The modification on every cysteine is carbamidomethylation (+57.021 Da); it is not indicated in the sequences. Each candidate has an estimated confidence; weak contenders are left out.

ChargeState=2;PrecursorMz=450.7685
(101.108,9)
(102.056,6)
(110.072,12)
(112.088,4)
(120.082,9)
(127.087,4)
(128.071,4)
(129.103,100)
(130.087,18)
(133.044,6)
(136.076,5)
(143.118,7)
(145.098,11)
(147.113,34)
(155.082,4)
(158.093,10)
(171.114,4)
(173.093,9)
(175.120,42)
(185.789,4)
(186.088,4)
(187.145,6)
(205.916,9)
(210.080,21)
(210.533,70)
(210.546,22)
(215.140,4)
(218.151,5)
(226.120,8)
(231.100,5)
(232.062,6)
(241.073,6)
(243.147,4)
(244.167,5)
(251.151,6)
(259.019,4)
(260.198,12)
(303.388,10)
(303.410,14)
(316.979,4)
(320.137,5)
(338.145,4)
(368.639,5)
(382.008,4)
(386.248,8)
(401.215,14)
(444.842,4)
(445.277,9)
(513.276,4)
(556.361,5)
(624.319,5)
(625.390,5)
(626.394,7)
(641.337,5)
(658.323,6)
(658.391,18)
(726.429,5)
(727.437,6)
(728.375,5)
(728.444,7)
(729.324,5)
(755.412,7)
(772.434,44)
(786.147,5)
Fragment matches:
101.11,a1
129.10,y1-H2O
130.09,y1-NH3
147.11,y1
226.12,b2-NH3
243.15,b2
260.20,y2
445.28,y4
513.28,b6
624.32,b7-NH3
641.34,b7
658.39,y7
755.41,y8-NH3
772.43,y8
Candidate: KNGGVGQLK (prob. 0.99)
Matched intensity: 38%
Bond coverage: 6 of 8
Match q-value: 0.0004
Source protein: Thioredoxin-dependent peroxide reductase, mitochondrial (Prx3, Q9VEJ0)
Order not fixed by the main ion series: G3-V5

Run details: In terms of species, the sample is from Drosophila melanogaster. Digest: trypsin. The spectra were recorded with HCD fragmentation.